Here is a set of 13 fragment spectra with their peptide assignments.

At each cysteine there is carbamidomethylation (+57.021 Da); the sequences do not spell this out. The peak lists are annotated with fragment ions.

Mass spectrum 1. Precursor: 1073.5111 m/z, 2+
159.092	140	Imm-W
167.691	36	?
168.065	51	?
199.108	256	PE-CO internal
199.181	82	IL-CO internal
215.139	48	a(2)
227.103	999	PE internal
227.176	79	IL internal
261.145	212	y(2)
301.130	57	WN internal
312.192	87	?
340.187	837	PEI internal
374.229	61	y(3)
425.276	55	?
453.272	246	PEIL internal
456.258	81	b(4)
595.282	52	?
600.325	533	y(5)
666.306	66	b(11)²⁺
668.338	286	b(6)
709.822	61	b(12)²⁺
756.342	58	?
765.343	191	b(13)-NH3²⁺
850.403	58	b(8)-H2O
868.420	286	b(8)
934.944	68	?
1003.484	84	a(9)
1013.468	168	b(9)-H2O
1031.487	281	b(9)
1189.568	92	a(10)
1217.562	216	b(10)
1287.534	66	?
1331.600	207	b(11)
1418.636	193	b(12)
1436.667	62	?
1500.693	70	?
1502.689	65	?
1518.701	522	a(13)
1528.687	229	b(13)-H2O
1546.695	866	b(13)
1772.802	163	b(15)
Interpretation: ELGRPDAEYWNSQPEILE
Confidence: near certain

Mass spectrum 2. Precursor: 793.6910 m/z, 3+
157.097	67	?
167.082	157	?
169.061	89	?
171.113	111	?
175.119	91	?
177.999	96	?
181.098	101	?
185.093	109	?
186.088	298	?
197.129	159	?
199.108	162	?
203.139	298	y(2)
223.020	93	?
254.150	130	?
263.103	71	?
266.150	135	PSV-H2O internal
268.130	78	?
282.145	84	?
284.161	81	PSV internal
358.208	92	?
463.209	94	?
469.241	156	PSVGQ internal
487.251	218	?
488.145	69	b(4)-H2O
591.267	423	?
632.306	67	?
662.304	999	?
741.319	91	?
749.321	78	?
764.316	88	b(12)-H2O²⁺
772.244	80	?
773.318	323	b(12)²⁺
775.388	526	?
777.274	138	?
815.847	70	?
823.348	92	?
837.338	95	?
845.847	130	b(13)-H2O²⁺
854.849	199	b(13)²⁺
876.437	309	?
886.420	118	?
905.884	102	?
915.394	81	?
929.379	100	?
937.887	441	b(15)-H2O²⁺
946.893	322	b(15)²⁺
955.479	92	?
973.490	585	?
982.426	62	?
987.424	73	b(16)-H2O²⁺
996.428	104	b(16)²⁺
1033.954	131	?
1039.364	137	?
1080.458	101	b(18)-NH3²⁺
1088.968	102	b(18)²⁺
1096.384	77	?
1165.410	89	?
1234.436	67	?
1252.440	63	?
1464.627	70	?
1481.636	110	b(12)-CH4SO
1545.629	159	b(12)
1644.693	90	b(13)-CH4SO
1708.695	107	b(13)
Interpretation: EDNM(ox)YKRSNEFDYPSVGQLA
Confidence: very likely

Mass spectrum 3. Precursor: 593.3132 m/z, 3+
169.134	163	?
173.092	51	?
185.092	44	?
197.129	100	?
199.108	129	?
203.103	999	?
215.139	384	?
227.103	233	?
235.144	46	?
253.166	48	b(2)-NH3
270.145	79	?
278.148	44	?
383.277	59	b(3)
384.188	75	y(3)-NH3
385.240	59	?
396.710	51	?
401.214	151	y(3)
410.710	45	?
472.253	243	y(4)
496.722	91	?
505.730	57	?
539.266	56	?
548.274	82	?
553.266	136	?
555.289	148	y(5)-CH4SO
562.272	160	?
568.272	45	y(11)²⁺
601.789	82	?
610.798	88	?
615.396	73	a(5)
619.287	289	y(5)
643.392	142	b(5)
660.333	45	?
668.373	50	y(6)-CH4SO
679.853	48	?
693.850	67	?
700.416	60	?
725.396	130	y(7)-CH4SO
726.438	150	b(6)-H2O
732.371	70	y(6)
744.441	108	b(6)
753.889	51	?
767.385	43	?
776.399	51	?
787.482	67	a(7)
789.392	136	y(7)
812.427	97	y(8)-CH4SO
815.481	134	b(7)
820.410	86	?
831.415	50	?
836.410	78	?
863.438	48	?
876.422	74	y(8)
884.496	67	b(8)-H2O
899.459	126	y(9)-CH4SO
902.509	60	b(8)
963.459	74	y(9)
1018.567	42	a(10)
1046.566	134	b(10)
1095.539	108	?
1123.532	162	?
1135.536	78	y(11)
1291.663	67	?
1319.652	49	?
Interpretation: IRLPYTASSGLM(ox)APRE
Confidence: near certain

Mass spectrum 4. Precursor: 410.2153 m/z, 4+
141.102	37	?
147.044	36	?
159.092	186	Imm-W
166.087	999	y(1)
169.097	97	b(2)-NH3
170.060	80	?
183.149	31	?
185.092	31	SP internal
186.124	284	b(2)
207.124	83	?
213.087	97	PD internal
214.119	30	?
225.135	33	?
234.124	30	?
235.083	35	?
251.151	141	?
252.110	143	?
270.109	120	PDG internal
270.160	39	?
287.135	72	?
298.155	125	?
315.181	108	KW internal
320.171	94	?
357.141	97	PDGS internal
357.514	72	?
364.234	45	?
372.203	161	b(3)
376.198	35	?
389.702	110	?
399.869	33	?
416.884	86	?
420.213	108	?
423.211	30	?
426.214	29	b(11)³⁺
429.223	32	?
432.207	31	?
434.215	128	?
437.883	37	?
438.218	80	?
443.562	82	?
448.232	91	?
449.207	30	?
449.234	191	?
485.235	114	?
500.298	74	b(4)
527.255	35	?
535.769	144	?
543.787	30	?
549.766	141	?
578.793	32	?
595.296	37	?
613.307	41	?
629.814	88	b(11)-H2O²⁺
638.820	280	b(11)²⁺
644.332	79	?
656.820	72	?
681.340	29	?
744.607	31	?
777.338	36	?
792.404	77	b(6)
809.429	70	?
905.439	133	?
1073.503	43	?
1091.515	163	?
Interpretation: GKWKYEKPDGSPVF
Confidence: near certain

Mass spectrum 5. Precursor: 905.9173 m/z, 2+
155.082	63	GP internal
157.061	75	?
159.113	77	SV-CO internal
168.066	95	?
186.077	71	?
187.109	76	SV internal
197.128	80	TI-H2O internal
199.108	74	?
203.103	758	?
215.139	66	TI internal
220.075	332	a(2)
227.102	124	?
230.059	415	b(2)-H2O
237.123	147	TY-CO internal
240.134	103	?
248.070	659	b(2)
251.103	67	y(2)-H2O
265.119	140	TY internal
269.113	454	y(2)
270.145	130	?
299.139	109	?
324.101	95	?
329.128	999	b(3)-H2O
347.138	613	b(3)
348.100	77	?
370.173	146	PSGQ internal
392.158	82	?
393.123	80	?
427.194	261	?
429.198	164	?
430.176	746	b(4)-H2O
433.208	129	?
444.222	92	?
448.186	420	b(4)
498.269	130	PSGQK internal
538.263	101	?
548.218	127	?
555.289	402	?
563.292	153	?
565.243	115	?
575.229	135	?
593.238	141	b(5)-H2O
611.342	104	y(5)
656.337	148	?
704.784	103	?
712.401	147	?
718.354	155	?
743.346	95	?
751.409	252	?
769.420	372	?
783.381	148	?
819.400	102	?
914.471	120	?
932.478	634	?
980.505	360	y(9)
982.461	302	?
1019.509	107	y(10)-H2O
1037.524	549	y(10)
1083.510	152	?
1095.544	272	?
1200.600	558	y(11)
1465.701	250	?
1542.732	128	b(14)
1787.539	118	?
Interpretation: CSVTYYGPSGQKTIYS
Confidence: near certain

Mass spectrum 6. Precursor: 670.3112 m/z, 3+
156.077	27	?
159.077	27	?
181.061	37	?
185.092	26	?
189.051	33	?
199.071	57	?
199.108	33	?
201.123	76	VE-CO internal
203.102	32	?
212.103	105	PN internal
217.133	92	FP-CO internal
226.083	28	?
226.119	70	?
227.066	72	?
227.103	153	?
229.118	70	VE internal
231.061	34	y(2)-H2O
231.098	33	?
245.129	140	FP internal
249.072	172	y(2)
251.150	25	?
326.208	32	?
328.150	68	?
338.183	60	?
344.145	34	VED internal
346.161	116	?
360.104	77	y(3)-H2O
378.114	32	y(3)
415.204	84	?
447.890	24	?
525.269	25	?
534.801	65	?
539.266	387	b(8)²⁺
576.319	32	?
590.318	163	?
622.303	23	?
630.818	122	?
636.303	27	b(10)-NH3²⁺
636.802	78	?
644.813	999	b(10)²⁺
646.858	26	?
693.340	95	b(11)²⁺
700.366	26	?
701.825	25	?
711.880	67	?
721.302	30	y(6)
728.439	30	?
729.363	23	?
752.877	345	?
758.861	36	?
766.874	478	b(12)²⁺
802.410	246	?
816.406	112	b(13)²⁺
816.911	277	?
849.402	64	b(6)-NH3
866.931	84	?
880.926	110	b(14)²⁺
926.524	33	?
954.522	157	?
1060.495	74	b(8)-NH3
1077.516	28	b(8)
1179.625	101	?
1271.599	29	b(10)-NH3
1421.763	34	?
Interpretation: RERYNFPNPNPFVEDD
Confidence: very likely

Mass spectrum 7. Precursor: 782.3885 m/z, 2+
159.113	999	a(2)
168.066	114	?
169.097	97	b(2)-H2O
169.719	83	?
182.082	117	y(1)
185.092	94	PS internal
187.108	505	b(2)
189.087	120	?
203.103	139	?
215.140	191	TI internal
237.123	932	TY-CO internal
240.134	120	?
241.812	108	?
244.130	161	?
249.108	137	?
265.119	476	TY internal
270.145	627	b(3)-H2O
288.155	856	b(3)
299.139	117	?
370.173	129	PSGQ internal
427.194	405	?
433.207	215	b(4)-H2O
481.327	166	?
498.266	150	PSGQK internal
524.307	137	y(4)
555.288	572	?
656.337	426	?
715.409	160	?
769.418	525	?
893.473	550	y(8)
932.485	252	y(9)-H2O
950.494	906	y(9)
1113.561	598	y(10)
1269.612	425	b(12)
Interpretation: SVTYYGPSGQKTIY
Confidence: near certain

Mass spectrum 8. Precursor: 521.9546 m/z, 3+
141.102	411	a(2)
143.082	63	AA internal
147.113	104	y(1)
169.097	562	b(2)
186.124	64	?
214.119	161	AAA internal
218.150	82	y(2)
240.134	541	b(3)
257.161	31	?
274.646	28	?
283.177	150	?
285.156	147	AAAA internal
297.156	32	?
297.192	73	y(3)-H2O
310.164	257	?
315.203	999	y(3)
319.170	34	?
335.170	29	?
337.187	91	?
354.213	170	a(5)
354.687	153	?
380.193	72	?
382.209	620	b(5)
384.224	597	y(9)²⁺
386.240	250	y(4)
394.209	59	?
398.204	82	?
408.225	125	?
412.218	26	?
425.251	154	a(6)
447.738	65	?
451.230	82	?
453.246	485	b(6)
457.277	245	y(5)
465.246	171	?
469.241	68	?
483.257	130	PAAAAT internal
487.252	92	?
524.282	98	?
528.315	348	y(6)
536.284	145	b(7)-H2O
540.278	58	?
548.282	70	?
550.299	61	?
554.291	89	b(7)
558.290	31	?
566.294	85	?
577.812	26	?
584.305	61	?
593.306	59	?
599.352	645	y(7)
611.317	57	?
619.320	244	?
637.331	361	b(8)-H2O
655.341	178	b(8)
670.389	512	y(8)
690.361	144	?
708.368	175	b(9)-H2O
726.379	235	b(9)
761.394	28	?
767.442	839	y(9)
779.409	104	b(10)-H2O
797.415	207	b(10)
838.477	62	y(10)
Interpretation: APAAAATTAAPAAAAAPAK
Confidence: very likely

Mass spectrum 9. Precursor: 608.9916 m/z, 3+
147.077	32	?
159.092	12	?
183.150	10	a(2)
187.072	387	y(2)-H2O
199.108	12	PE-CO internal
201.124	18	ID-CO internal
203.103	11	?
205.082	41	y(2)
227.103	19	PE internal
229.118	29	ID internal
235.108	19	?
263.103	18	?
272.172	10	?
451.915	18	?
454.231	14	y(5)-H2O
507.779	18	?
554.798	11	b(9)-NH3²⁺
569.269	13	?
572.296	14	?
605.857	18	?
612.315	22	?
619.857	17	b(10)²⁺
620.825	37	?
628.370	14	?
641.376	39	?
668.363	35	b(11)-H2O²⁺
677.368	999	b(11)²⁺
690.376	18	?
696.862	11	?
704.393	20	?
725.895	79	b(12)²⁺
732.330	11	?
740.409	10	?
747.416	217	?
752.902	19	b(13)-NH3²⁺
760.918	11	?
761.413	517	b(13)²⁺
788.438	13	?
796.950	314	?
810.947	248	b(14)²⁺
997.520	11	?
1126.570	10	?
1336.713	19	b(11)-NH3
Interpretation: LPETFRRPQIDPAVEG
Confidence: very likely

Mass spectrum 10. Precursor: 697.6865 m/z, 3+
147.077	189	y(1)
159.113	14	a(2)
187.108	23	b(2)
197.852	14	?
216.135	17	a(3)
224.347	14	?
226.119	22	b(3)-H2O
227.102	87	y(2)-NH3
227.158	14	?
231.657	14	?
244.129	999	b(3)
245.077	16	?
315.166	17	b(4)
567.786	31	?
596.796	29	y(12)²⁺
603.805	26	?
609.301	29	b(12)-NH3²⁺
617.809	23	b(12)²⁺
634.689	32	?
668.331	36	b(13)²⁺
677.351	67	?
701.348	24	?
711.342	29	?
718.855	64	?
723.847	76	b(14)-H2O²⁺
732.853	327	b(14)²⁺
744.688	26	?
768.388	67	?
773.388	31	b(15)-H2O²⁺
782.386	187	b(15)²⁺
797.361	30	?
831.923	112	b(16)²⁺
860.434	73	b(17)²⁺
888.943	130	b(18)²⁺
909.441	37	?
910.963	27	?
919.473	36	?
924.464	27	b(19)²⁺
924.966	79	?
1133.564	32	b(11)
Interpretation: SVGAGHFRSPHTTEVVGGAPQ
Confidence: near certain

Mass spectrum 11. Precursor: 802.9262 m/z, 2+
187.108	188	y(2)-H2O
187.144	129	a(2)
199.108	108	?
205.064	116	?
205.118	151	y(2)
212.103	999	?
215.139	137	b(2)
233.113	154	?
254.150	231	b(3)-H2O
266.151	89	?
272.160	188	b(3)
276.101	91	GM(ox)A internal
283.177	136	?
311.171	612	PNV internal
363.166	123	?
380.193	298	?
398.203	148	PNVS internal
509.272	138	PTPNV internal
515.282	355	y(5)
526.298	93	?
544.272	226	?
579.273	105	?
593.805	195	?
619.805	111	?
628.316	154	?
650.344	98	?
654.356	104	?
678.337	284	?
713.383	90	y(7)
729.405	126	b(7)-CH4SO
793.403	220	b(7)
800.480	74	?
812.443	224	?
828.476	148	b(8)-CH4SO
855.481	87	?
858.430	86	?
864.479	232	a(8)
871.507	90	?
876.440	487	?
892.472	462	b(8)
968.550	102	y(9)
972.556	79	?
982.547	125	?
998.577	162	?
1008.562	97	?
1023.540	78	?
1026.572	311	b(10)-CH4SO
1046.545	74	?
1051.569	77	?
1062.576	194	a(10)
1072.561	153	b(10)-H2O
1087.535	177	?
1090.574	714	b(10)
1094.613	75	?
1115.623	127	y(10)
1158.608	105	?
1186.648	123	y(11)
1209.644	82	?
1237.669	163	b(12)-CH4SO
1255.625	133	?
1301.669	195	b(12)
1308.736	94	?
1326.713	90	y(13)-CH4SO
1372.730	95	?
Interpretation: LTGM(ox)AFRVPTPNVSV
Confidence: near certain

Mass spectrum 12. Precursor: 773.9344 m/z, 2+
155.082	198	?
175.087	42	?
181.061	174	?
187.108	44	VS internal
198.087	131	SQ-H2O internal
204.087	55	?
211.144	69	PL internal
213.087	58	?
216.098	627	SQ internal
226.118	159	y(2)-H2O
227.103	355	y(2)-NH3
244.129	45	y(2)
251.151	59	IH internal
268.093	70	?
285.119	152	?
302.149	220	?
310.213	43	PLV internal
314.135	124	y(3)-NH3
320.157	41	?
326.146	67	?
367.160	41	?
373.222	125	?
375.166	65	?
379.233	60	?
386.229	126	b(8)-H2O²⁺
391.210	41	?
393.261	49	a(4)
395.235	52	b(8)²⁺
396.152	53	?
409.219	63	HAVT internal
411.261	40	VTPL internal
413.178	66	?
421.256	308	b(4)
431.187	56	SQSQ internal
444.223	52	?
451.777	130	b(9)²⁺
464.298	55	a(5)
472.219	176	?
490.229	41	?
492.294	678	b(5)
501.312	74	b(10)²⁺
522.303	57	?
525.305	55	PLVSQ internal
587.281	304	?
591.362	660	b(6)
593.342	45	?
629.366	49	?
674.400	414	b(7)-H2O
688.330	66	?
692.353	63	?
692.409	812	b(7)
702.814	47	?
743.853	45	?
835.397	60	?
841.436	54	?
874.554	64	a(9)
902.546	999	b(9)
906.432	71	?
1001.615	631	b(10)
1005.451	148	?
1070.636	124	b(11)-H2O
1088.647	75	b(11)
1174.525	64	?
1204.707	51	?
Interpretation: AVIHAVTPLVSQSQP
Confidence: near certain

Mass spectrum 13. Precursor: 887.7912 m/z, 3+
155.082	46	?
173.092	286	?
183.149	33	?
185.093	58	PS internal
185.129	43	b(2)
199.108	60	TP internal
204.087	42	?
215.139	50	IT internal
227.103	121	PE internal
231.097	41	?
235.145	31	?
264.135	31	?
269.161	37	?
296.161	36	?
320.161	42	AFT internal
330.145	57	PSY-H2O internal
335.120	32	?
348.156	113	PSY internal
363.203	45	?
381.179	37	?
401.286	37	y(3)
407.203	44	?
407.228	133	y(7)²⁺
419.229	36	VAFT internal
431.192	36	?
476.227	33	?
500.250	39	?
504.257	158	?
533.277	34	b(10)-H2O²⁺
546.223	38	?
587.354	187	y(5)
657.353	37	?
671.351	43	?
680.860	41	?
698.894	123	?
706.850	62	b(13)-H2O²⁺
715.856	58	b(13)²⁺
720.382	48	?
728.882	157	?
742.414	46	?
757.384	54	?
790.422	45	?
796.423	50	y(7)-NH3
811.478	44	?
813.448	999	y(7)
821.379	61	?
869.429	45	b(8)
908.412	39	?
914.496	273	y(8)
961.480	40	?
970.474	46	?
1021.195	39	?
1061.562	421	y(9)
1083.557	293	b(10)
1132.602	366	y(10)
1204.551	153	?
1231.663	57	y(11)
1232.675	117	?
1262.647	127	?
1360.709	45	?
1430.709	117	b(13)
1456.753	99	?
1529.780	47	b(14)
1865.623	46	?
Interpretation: IANDQGNRITPSYVAFTPEGERLI
Confidence: very likely

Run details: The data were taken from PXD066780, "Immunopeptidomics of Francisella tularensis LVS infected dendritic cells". No protease digestion was performed before the peptides were measured. Spectrometer: Q Exactive.